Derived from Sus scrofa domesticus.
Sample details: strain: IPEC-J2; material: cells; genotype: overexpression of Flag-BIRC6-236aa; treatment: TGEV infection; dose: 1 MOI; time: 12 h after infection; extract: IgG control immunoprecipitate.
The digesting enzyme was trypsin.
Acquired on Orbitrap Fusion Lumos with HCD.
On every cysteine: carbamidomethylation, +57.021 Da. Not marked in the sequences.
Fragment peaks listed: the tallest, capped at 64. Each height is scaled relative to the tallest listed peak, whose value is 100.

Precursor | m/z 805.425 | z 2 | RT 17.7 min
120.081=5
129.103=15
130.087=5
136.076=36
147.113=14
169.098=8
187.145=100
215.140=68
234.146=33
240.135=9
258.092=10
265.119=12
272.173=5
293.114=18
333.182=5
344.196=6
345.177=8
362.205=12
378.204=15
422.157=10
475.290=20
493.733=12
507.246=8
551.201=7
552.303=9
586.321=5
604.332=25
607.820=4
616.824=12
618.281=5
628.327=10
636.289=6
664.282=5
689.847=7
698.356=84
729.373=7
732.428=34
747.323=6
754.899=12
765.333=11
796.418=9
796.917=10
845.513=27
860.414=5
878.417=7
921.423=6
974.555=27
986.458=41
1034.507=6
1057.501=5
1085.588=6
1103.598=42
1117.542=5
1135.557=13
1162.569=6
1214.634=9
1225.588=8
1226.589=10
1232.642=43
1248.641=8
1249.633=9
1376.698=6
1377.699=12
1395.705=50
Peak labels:
* 129.103 = y1-H2O
* 130.087 = y1-NH3
* 136.076 = immonium Y
* 147.113 = y1
* 187.145 = a2
* 215.140 = b2
* 234.146 = y2
* 265.119 = internal YE-CO
* 293.114 = internal YE
* 344.196 = y3-H2O
* 345.177 = y3-NH3
* 362.205 = y3
* 378.204 = b3
* 422.157 = internal YEE
* 475.290 = y4
* 507.246 = b4
* 551.201 = internal YEEE
* 552.303 = y9 2+
* 586.321 = y5-H2O
* 604.332 = y5
* 607.820 = y10-H2O 2+
* 616.824 = y10 2+
* 618.281 = b5-H2O
* 636.289 = b5
* 689.847 = y11-NH3 2+
* 698.356 = y11 2+
* 732.428 = y6
* 747.323 = b6-H2O
* 754.899 = y12 2+
* 765.333 = b6
* 796.418 = precursor-H2O 2+
* 796.917 = precursor-H2O 2+ isotope
* 845.513 = y7
* 860.414 = b7-H2O
* 878.417 = b7
* 974.555 = y8
* 1085.588 = y9-H2O
* 1103.598 = y9
* 1117.542 = b9-H2O
* 1135.557 = b9
* 1214.634 = y10-H2O
* 1232.642 = y10
* 1248.641 = b10
* 1376.698 = b11
* 1377.699 = y11-H2O
* 1395.705 = y11
Interpretation: TLYEEELKELQSK, 99%
Intensity explained: 84% | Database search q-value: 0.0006 | Observed mass: 1608.835 Da
Another precursor seems to contribute: TITPCISSPCAPAAPCTPCVPR, charge 3, m/z 805.05; its peaks: y2 272.173, y5 628.327, y6 729.373, y8 986.458, y9 1057.501, y11 1225.588